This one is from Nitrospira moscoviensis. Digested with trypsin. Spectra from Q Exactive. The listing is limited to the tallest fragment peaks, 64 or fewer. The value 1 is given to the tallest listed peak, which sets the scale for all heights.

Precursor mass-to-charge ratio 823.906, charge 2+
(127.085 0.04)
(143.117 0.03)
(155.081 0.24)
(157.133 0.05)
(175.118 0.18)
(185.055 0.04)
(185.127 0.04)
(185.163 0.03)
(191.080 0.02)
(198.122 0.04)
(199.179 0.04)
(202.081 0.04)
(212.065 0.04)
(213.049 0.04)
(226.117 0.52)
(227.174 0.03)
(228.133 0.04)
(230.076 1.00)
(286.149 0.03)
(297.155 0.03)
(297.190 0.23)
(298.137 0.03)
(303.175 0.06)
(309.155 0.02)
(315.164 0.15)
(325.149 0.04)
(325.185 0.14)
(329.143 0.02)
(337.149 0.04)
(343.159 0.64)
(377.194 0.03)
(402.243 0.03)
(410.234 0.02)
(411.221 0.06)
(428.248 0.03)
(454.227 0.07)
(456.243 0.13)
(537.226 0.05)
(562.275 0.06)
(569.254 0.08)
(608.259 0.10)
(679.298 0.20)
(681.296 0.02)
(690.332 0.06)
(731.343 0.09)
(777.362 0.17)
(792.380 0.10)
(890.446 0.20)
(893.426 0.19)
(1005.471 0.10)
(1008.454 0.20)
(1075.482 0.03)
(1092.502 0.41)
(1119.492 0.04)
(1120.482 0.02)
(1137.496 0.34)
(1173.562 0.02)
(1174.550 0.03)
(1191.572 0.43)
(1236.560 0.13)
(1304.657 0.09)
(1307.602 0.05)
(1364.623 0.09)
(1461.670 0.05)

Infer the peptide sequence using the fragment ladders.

Precursor at m/z 823.906 and 2+, hence neutral mass 1645.797 Da.

For the y series, read from the C-terminus and start from water plus a proton (19.018):
y1 175.118: +156.100 = R
y2 303.175: +128.057 = Q
y3 402.243: +99.068 = V
y4 562.275: +160.032 = C(+57.02)
y5 690.332: +128.057 = Q
y6 777.362: +87.030 = S
y7 890.446: +113.084 = L/I
y8 1005.471: +115.025 = D
y9 1092.502: +87.031 = S
y10 1191.572: +99.070 = V
y11 1304.657: +113.085 = L/I
Last y -> MH+ (whole peptide): 342.15 = a stretch that the mass alone does not identify

b series, reading in from the N-terminus, initial value a proton (1.007):
b2 230.076: +229.069 = a gap that could be D + N
b3 343.159: +113.083 = L/I
b4 456.243: +113.084 = L/I

Reading, N- to C-terminus: <229.069>LLVSDLSQC(+57.02)VQR (unresolved stretches are given as masses). Mass does not tell L from I, so L stands for either.

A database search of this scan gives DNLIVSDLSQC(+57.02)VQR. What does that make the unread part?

DN weighs 229.070, for the gap of 229.069.
The peptide's calculated mass is 1645.809 Da.

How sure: secure, 99%
Identified fragments: 175.118 y1, 303.175 y2, 402.243 y3, 562.275 y4, 690.332 y5, 777.362 y6, 890.446 y7, 1005.471 y8, 1092.502 y9, 1191.572 y10, 1304.657 y11, 230.076 b2, 343.159 b3, 456.243 b4, 286.149 y2-NH3, 1075.482 y9-NH3, 1173.562 y10-H2O, 1174.550 y10-NH3, 212.065 b2-H2O, 213.049 b2-NH3, 325.149 b3-H2O, 202.081 a2, 315.164 a3, 428.248 a4, 199.179 LI-CO internal, 227.174 LI internal, 228.133 NL internal
Probable co-eluting peptide: IAPGAVEDTLAAC(+57.02)MAR/2 at m/z 823.40, with 185.127 b2, 377.194 y3, 537.226 y4, 608.259 y5, 679.298 y6, 792.380 y7, 893.426 y8, 1008.454 y9, 1137.496 y10, 1236.560 y11, 1307.602 y12, 1364.623 y13, 1461.670 y14